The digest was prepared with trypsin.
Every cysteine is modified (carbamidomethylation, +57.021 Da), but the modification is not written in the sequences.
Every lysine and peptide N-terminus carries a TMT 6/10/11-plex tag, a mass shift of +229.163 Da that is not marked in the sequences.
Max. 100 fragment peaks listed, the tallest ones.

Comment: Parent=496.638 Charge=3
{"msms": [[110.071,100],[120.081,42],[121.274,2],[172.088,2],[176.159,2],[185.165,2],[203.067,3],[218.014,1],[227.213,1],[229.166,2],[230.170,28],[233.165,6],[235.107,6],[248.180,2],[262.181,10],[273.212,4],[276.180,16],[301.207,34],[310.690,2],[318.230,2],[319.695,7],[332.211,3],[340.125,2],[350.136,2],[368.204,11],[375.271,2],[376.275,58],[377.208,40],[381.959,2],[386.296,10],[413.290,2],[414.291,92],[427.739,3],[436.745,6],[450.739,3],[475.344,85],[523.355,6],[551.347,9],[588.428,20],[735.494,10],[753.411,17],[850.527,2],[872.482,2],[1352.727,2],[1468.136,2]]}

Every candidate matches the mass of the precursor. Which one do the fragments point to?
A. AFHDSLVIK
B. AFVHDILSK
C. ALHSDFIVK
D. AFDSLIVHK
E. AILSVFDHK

C
b and y ions with a match: 4 for A, 2 for B, 13 for C, 2 for D and 3 for E.

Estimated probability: 0.99
Peak annotations:
376.275  y1
475.344  y2
588.428  y3
735.494  y4
850.527  y5
301.207  b1
414.291  b2
551.347  b3
276.180  b3^2
319.695  b4^2
753.411  b5
377.208  b5^2
450.739  b6^2
310.690  b4-18^2
368.204  b5-18^2
273.212  a1
386.296  a2
523.355  a3
203.067  SD internal
340.125  HSD internal
350.136  SDF internal
110.071  H immonium
120.081  F immonium
230.170  cleaved tag